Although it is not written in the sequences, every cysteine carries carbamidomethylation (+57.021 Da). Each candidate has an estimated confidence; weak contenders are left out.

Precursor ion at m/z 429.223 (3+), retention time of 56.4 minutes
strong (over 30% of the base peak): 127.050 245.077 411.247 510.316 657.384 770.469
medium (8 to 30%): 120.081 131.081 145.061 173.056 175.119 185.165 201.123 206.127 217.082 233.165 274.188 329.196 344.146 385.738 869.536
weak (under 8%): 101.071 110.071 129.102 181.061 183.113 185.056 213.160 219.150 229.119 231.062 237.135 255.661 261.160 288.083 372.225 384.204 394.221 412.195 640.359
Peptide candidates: {"GDDEVIFVHVR": "firm"}
Mods: none
Formula: C57H88N16O18
Theoretical neutral mass: 1284.6463 Da
Bond coverage: 9 of 10
Source protein: Plastid-lipid-associated protein 12 (KIW84_066462, A0A9D5A8M4)
Neutral mass: 1284.647 Da
Matched peaks:
mz,ion
110.071,H immonium
120.081,F immonium
145.061,a2
173.056,b2
175.119,y1
185.165,VI-CO internal
201.123,EV-CO internal
206.127,y3 2+
213.160,VI internal
217.082,DE-CO internal
229.119,EV internal
231.062,DD internal
233.165,IF-CO internal
237.135,VH internal
245.077,DE internal
255.661,y4 2+
261.160,IF internal
274.188,y2
288.083,b3
329.196,y5 2+
344.146,DEV internal
384.204,FVH internal
385.738,y6 2+
394.221,y3-NH3
411.247,y3
510.316,y4
640.359,y5-NH3
657.384,y5
770.469,y6
869.536,y7

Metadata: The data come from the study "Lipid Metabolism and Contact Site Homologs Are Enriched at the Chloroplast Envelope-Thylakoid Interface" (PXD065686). Taxonomy: Lathyrus oleraceus. Recorded for this sample: material: chloroplast membrane fraction; extract: sucrose gradient membrane fraction, in-gel tryptic digest. Proteins were subjected to digestion with trypsin. The experiment used Orbitrap Eclipse as its mass spectrometer.